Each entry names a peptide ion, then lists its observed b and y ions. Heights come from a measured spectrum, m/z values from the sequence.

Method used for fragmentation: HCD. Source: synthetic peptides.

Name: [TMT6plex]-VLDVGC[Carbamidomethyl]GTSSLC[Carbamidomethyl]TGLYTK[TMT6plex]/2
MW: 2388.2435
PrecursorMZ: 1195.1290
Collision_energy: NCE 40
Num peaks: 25
329.239 42 b1
376.276 31 y1
442.323 20 b2
477.323 25 y2
557.350 100 b3
640.387 24 y3
656.418 16 b4
713.440 11 b5
753.471 5 y4
810.492 15 y5
873.470 7 b6
911.540 11 y6
930.492 6 b7
1031.539 6 b8
1071.571 12 y7
1118.571 3 b9
1184.655 5 y8
1205.603 5 b10
1271.687 5 y9
1318.687 4 b11
1358.719 5 y10
1459.766 2 y11
1478.718 2 b12
1516.788 3 y12
1733.840 3 y14

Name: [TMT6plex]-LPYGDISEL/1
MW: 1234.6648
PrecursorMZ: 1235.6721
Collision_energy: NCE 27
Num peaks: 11
343.254 70 b1
348.177 1 y3
440.307 5 b2
603.370 15 b3
660.392 7 b4
775.419 71 b5
796.372 1 y7
888.503 31 b6
893.425 100 y8
975.535 14 b7
1104.578 27 b8

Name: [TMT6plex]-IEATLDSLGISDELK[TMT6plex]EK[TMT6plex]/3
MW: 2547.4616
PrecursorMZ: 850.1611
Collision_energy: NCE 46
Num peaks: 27
343.254 62 b1
376.276 48 y1
431.792 4 y3^2
472.297 100 b2
488.334 6 y4^2
505.318 34 y2
543.334 56 b3
552.855 13 y5^2
610.369 2 y6^2
644.382 64 b4
653.885 3 y7^2
738.937 2 y9^2
757.466 18 b5
795.479 2 y10^2
838.995 2 y11^2
862.576 11 y3
872.493 70 b6
959.525 29 b7
975.660 7 y4
1072.609 5 b8
1104.703 6 y5
1129.630 13 b9
1219.730 3 y6
1242.714 2 b10
1306.762 6 y7
1444.773 2 b12
1476.867 3 y9

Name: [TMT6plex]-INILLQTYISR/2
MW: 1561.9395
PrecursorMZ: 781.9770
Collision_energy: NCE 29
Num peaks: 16
175.119 39 y1
262.151 9 y2
343.254 100 b1
375.235 8 y3
457.297 34 b2
538.298 8 y4
570.381 42 b3
639.346 15 y5
683.465 35 b4
796.549 46 b5
880.489 31 y7
924.608 9 b6
993.573 30 y8
1025.656 10 b7
1106.657 16 y9
1220.700 46 y10

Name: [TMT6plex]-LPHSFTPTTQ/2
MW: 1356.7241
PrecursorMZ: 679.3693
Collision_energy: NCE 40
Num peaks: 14
147.076 50 y1
248.124 57 y2
343.254 100 b1
349.172 4 y3
406.237 13 b5^2
440.307 21 b2
446.225 16 y4
456.761 9 b6^2
505.287 2 b7^2
547.272 1 y5
577.366 24 b3
664.398 17 b4
811.466 10 b5
912.514 6 b6

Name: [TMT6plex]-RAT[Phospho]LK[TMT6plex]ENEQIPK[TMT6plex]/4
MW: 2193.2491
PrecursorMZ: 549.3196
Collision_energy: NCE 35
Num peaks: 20
193.639 1 b1^2
237.168 21 y2^2
319.665 2 b3^2
370.226 4 b5^3
376.276 14 y1
413.241 5 b6^3
451.255 5 b7^3
473.328 100 y2
494.269 12 b8^3
536.955 50 b9^3
554.836 1 b5^2
574.650 20 b10^3
586.413 3 y3
619.357 1 b6^2
714.471 1 y4
722.432 2 y8^2
740.900 2 b8^2
778.974 2 y9^2
804.929 6 b9^2
861.471 2 b10^2

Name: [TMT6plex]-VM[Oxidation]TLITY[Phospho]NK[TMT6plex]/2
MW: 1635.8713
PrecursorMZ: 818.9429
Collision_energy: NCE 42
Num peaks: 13
329.239 100 b1
376.276 55 y1
417.702 1 y4^2
476.274 12 b2
490.319 28 y2
577.322 11 b3
690.406 7 b4
733.348 15 y3
803.490 3 b5
834.396 21 y4
947.480 8 y5
1060.564 10 y6
1161.612 3 y7

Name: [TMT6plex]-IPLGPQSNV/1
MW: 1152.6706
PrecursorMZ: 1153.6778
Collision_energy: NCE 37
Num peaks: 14
232.129 1 y2
319.161 2 y3
343.254 100 b1
440.307 20 b2
447.220 3 y4
544.273 18 y5
553.391 20 b3
601.294 9 y6
610.413 13 b4
714.378 2 y7
811.431 16 y8
835.524 2 b6
922.556 1 b7
1036.599 1 b8

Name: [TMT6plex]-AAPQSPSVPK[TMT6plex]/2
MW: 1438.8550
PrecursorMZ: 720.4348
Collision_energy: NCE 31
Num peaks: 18
301.207 26 b1
372.244 86 b2
376.276 3 y1
469.297 2 b3
473.328 100 y2
534.816 11 y8^2
570.335 12 y9^2
572.397 5 y3
597.356 12 b4
659.429 3 y4
684.388 26 b5
756.482 35 y5
843.514 13 y6
868.473 7 b7
967.541 32 b8
971.572 2 y7
1068.625 49 y8
1139.662 8 y9

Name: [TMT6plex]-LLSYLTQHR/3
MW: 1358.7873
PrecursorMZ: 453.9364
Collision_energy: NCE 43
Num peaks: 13
156.593 3 y2^2
175.119 62 y1
271.146 3 y4^2
312.178 25 y2
343.254 85 b1
440.236 22 y3
456.338 74 b2
541.284 60 y4
543.370 100 b3
654.368 15 y5
706.434 13 b4
817.432 2 y6
819.518 1 b5

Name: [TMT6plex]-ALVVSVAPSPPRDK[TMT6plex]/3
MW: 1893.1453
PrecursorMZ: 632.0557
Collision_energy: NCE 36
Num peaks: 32
246.155 1 y2^2
301.207 77 b1
372.732 3 y4^2
376.276 51 y1
414.291 81 b2
421.258 37 y5^2
464.774 3 y6^2
491.303 15 y2
513.301 45 y7^2
513.360 75 b3
548.819 36 y8^2
598.353 20 y9^2
612.428 61 b4
641.869 51 y10^2
647.404 1 y3
691.404 82 y11^2
699.460 85 b5
702.432 8 b12^2
740.938 64 y12^2
744.457 7 y4
759.946 28 b13^2
797.480 61 y13^2
798.529 39 b6
841.509 18 y5
928.541 10 y6
1025.594 100 y7
1053.651 13 b9
1096.631 47 y8
1195.700 11 y9
1282.732 32 y10
1381.800 20 y11
1480.869 3 y12